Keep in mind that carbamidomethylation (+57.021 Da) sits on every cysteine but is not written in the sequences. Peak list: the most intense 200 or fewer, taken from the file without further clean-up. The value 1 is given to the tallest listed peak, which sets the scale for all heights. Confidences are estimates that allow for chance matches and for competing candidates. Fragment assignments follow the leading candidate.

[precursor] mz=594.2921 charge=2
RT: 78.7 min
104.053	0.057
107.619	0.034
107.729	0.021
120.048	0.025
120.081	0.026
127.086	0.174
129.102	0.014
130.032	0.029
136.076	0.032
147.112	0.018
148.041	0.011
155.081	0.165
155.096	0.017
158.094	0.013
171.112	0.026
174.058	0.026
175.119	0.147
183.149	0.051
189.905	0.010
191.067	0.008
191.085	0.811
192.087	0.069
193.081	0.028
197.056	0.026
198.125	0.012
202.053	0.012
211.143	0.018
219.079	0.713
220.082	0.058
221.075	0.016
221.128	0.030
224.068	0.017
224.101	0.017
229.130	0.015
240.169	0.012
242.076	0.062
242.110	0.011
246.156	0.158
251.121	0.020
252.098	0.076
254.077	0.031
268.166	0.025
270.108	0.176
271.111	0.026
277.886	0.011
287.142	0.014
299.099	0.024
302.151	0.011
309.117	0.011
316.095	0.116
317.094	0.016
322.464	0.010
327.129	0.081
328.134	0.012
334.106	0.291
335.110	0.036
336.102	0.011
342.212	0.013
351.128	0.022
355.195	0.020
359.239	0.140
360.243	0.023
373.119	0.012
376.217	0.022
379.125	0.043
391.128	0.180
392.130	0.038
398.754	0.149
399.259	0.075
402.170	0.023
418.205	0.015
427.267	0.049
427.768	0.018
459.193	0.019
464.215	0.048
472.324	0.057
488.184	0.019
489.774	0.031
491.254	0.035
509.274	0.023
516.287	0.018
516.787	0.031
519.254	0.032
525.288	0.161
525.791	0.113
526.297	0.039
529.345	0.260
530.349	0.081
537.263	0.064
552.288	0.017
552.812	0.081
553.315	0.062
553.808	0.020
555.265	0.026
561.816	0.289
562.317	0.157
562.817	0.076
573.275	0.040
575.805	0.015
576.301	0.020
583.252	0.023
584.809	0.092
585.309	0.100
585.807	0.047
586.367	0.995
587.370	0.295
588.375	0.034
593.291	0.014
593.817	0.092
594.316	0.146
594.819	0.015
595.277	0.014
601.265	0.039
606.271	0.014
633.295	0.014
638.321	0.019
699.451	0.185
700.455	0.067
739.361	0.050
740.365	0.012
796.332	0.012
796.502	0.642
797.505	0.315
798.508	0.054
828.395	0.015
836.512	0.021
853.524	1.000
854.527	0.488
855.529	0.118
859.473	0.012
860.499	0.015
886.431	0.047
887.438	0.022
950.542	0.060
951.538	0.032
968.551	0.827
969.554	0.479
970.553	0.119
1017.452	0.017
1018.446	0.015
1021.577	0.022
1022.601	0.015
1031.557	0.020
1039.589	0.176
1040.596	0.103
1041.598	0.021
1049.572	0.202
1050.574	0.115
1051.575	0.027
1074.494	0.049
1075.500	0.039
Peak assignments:
- y1, 147.112
- y3, 376.217
- y4, 491.254
- y5, 638.321
- y6, 739.361
- y7, 886.431
- y8, 1017.452
- y9, 1074.494
- b2, 171.112
- b3, 302.151
- y1-H2O, 129.102
- imm(M), 104.053
- imm(F), 120.081
- y6+i, 740.365
- y7+i, 887.438
- y9+i, 1075.500
First choice: IGMFTFDTQK
Posterior probability: 90%
Also possible: nothing close
Elemental formula: C54H82N12O16S | Theoretical neutral mass: 1186.5692 Da | Precursor mass error: +0.3 ppm | Explained intensity: 3% | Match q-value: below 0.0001 | Neutral mass: 1186.570 Da | Residues whose order the peaks leave open: T8-Q9
Looks chimeric with: M[+15.9949]ADGPLGGLLAR (2+, m/z 593.82): y1 175.119, b2 219.079, y2 246.156, b3 334.106, y3 359.239, b4 391.128, y4 472.324, b5 488.184, y5 529.345, y6 586.367, b6 601.265, y7 699.451, y8 796.502, b9 828.395, y9 853.524, y10 968.551, y11 1039.589

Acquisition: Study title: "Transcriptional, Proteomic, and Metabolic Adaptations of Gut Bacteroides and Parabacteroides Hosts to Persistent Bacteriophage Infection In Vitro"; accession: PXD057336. Digestion: trypsin. Instrument and fragmentation method: Orbitrap Exploris 480, HCD.